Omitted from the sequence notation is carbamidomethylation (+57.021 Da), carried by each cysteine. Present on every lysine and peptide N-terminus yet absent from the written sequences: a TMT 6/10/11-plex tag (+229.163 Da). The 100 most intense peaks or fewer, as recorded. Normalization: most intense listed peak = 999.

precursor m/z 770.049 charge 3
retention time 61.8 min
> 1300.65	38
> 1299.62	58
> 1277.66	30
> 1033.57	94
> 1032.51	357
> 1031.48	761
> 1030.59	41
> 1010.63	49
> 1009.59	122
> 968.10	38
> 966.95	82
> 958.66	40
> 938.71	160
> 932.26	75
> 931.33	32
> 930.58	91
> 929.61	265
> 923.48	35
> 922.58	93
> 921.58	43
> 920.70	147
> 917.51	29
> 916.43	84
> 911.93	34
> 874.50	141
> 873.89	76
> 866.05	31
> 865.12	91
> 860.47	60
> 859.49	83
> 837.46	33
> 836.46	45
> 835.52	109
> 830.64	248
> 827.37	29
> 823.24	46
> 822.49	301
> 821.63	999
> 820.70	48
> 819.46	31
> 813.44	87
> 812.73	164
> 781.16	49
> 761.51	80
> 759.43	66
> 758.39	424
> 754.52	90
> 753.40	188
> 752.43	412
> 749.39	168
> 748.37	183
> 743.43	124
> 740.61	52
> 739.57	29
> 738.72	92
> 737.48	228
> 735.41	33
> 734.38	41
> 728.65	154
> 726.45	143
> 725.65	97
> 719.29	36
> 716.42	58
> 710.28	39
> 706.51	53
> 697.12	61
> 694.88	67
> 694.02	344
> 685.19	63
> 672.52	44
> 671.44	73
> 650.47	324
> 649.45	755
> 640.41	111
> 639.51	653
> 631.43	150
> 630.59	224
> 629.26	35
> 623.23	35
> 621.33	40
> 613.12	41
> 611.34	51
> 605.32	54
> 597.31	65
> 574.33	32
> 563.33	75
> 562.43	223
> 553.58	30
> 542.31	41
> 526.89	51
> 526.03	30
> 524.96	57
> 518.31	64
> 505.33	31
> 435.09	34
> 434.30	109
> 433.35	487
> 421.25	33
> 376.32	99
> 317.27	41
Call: SPQESTGDPGNSSSVSEGK
P(correct): 0.99
Mods: only the fixed ones; Chemical formula: C88[13C]8H156N24[15N]2O39; Calculated monoisotopic mass: 2307.1232 Da; Matched intensity: 60%; Protein: Zinc finger transcription factor Trps1 (TRPS1, Q9UHF7); Location: 1041-1059; Organism: Homo sapiens
Ions assigned: 317.27 -> b1 | 376.32 -> y1 | 433.35 -> y2 | 434.30 -> y2 isotope | 505.33 -> y8(2+) | 542.31 -> b3 | 562.43 -> y3 or y9(2+) | 639.51 -> y11(2+) | 649.45 -> y4 | 671.44 -> b4 | 694.02 -> b12(2+) | 725.65 -> y13(2+) | 737.48 -> b13(2+) | 748.37 -> y5 | 758.39 -> b5 | 759.43 -> b5 isotope | 819.46 -> y15(2+) | 821.63 -> b15-H2O(2+) | 830.64 -> b15(2+) | 835.52 -> y6 | 836.46 -> y6 isotope | 859.49 -> b6 | 865.12 -> b16-H2O(2+) | 873.89 -> b16(2+) | 916.43 -> b7 | 917.51 -> b7 isotope | 922.58 -> y7 | 923.48 -> y7 isotope | 929.61 -> b17-H2O(2+) | 938.71 -> b17(2+) | 966.95 -> b18(2+) | 1009.59 -> y8 | 1010.63 -> y8 isotope | 1031.48 -> b8 | 1032.51 -> b8 isotope | 1277.66 -> y11 | 1299.62 -> b11 | 1300.65 -> b11 isotope

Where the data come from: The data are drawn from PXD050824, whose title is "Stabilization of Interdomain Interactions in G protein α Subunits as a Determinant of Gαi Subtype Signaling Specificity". organism=Homo sapiens. On-bead tryptic digestion of proximity-labeled proteins, TMT 11-plex labeling, high-pH reversed-phase fractionation into eight fractions; nanoLC C18 50 cm, Orbitrap Fusion with multinotch SPS-MS3 quantitation. Protein cleavage by trypsin. Acquisition: CID on Orbitrap Fusion. Fragment m/z values are accurate only to about 0.5.